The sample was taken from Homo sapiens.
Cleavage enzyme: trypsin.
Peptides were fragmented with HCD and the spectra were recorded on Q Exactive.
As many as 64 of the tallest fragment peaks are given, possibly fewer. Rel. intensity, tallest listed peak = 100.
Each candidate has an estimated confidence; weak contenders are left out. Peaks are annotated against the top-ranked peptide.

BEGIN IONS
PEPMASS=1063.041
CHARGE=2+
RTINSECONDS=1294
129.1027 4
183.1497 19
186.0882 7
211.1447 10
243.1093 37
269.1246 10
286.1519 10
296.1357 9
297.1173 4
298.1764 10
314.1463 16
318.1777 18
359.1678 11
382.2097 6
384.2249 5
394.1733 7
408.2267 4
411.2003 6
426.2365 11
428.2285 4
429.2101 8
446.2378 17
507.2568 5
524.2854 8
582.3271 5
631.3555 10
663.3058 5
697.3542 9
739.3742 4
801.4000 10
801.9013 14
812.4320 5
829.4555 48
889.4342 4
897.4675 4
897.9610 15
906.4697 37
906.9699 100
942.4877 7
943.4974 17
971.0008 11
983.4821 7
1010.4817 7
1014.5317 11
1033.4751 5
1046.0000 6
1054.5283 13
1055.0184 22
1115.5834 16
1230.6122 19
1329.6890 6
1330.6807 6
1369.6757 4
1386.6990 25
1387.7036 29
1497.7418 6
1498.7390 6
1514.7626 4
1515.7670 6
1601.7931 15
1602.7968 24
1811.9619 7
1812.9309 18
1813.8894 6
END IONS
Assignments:
| m/z | ion |
|---|---|
| 318.1777 | y3 |
| 446.2378 | y4 |
| 631.3555 | y5 |
| 829.4555 | y7 |
| 943.4974 | y8 |
| 1014.5317 | y9 |
| 1115.5834 | y10 |
| 1230.6122 | y11 |
| 1329.6890 | y12 |
| 1386.6990 | y13 |
| 1514.7626 | y14 |
| 1601.7931 | y15 |
| 801.4000 | y15^2 |
| 906.4697 | y17^2 |
| 186.0882 | b2 |
| 243.1093 | b3 |
| 314.1463 | b4 |
| 411.2003 | b5 |
| 524.2854 | b6 |
| 739.3742 | b8 |
| 129.1027 | y1-H2O |
| 428.2285 | y4-H2O |
| 429.2101 | y4-NH3 |
| 812.4320 | y7-NH3 |
| 1369.6757 | y13-NH3 |
| 1497.7418 | y14-NH3 |
| 897.4675 | y17-H2O^2 |
| 897.9610 | y17-NH3^2 |
| 296.1357 | b4-H2O |
| 297.1173 | b4-NH3 |
| 394.1733 | b5-NH3 |
| 507.2568 | b6-NH3 |
| 286.1519 | a4 |
| 1054.5283 | precursor-NH3^2 |
| 183.1497 | internal PI-CO |
| 211.1447 | internal PI |
| 298.1764 | internal PIS |
| 384.2249 | internal PTK[+57.0215] |
| 426.2365 | internal PISQ |
| 582.3271 | internal PISQGV |
| 801.9013 | y15^2 isotope |
| 1387.7036 | y13 isotope |
| 1498.7390 | y14-NH3 isotope |
| 1515.7670 | y14 isotope |
| 1602.7968 | y15 isotope |
Peptide candidates: {"ANGAPISQGVDTANPTK[+57.0215]QGNK": 0.90}
Theoretical neutral mass: 2124.0560 Da
Intensity explained: 69%
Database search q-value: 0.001